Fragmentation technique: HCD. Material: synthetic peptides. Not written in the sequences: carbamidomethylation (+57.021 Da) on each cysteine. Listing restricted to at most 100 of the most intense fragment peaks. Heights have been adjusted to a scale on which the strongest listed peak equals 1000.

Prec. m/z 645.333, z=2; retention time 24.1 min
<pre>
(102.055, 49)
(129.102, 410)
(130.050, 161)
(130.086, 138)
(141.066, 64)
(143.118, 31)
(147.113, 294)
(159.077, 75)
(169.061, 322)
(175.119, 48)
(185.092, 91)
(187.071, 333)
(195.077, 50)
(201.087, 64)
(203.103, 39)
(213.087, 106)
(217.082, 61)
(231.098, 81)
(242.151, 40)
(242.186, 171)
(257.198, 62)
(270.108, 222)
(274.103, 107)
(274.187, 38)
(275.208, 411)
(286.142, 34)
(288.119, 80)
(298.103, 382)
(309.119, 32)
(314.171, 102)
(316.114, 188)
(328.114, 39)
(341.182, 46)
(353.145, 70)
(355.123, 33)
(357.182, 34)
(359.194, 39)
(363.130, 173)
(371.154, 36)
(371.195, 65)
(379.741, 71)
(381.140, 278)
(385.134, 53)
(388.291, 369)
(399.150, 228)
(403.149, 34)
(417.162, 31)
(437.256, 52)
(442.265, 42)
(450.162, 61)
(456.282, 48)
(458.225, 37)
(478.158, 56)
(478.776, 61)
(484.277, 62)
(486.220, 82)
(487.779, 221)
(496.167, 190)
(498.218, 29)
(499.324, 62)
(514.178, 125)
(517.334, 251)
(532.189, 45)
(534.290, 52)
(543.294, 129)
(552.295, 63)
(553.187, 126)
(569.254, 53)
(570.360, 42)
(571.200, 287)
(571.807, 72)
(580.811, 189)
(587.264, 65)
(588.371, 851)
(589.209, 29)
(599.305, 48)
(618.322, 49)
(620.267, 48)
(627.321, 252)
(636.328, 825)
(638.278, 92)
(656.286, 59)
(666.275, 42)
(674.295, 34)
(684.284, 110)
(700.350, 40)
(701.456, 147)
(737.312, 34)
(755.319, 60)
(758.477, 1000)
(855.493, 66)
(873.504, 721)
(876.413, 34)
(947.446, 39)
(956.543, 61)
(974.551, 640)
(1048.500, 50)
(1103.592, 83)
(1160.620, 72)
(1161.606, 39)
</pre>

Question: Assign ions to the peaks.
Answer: y7 (758.477), y5 (588.371), precursor-H2O^2 (636.328), y8 (873.504), y9 (974.551), y2 (275.208), y1-H2O (129.102), b3-H2O (298.103), y3 (388.291), b2 (187.071), b2-H2O (169.061), y1 (147.113), b6-H2O (571.200), y4 (517.334), b4-H2O (399.150), y9^2 (487.779), y11^2 (580.811), b3 (316.114), int(LK) (242.186), y6 (701.456), y1-NH3 (130.086), y10-H2O^2 (543.294), b5-H2O (514.178), b7-H2O (684.284), int(TDG) (274.103), int(ET-H2O) (213.087), int(IAE) (314.171), y10 (1103.592), int(ET) (231.098), a3 (288.119), a2 (159.077), y11-H2O^2 (571.807), y11 (1160.620), y7^2 (379.741), y8-H2O (855.493), int(GIAE) (371.195), int(AE) (201.087), y10^2 (552.295), y2-H2O (257.198), y4-H2O (499.324), y9-H2O (956.543), int(TD) (217.082), y9-H2O^2 (478.776), b8-H2O (755.319), y8^2 (437.256), a1 (102.055), b5 (532.189), int(AELK) (442.265), y5-H2O (570.360), int(GIA) (242.151), int(ET-CO) (203.103), int(DGI) (286.142), int(GETD) (403.149), b4 (417.162), b6 (589.209)

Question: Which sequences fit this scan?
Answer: EGETDGIAELKK [99%]

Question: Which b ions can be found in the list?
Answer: b2, b3, b4, b5 and b6.

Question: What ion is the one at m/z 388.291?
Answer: At m/z 388.291: y3, corresponding to the last 3 residues (LKK), charge 1+.

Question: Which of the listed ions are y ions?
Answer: y1, y2, y3, y4, y5, y6, y7, y8, y9, y10 and y11.